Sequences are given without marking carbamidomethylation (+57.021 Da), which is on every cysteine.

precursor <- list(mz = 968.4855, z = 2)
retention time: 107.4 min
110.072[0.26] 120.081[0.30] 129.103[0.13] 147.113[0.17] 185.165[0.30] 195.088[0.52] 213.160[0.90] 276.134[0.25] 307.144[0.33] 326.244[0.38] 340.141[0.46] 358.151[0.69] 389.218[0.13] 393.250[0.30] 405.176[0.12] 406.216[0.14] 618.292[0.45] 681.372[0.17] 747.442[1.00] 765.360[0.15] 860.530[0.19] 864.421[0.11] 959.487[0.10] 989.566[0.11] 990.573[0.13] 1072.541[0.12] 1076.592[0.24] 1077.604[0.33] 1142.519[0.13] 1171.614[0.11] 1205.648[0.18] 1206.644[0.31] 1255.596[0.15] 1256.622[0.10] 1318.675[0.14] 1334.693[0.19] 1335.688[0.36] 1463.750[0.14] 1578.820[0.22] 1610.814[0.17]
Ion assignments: 147.113 is y1 +K, 307.144 is y2 +C, 406.216 is y3 +V, 618.292 is y5 +PD, 765.360 is y6 +F, 864.421 is y7 +V, 1142.519 is y9 +YD, 1255.596 is y10 +L, 1578.820 is y13 +PLI, 195.088 is b2 +HG, 358.151 is b3 +Y, 681.372 is b6 +PLI, 1072.541 is b9 +LYD, 1171.614 is b10 +V, 1318.675 is b11 +F, 129.103 is y1-H2O, 1463.750 is y12-H2O, 340.141 is b3-H2O, 959.487 is prec-H2O(2+), 110.072 is imm(H), 120.081 is imm(F)
Assignment: HGYPLILYDVFPDVCK
Est. probability: 0.99
Matched intensity: 47% | Cleavages seen: 10 of 15 | Protein: 3-hydroxyisobutyrate dehydrogenase, mitochondrial (Hibadh, Q99L13) | Position in protein: 60-75 | Observed mass: 1934.956 Da
Probably co-isolated: VLIFQEESEIPASVFVK/2 at m/z 968.03, with 213.160 is b2, 326.244 is b3, 393.250 is y3, 747.442 is y7, 860.530 is y8, 989.566 is y9, 1076.592 is y10, 1205.648 is y11

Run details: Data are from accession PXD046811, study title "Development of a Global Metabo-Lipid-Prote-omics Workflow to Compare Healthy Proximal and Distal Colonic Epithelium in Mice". The sample originates from Mus musculus. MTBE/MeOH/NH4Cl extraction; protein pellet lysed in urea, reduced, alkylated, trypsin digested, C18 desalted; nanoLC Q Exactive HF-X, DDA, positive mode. Sample conditions: genotype: wild type; health: healthy. The peptides result from digestion with trypsin. Peptides were fragmented with HCD and the spectra were recorded on Q Exactive HF-X.